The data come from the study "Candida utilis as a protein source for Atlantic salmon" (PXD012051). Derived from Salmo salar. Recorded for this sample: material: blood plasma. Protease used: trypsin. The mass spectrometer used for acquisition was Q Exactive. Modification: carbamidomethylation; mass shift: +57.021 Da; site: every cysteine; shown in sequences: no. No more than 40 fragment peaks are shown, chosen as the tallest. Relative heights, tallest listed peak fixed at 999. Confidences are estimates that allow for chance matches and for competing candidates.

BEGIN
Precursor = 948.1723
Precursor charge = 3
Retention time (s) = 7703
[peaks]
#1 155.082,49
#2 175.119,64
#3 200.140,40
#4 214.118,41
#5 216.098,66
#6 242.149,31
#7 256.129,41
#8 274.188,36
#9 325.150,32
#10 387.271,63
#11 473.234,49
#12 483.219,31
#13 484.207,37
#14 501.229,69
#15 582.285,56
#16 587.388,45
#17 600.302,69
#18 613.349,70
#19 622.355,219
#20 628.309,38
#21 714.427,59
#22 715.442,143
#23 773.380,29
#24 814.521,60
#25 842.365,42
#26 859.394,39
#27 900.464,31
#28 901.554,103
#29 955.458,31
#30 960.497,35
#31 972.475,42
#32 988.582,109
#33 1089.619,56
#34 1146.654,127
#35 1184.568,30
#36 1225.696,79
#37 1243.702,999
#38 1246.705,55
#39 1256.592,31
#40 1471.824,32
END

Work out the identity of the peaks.
155.082 is internal PG, 175.119 is y1, 214.118 is internal VN, 216.098 is b2, 242.149 is internal QL, 256.129 is internal PGT, 274.188 is y2, 387.271 is y3, 473.234 is a5, 483.219 is b5-H2O, 484.207 is b5-NH3, 501.229 is b5, 582.285 is b6-H2O, 587.388 is y5, 600.302 is b6, 613.349 is y12-H2O^2, 622.355 is y12^2, 715.442 is y6, 814.521 is y7, 842.365 is b8-NH3, 859.394 is b8, 901.554 is y8, 955.458 is b9-NH3, 972.475 is b9, 988.582 is y9, 1089.619 is y10, 1146.654 is y11, 1184.568 is b11-H2O, 1225.696 is y12-H2O, 1243.702 is y12, 1256.592 is b12-NH3

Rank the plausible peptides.
NTDGLVMQLETAVNIPGTSSVQTVIVR, probability 99%

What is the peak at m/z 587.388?
m/z 587.388 is assigned as y5, that is, the last 5 residues (TVIVR), charge 1+.

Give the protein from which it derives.
Apolipoprotein B-100 (apoba, A0A1S3SQ44), residues 1123 to 1149.

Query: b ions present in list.
b2, b5, b6, b8 and b9.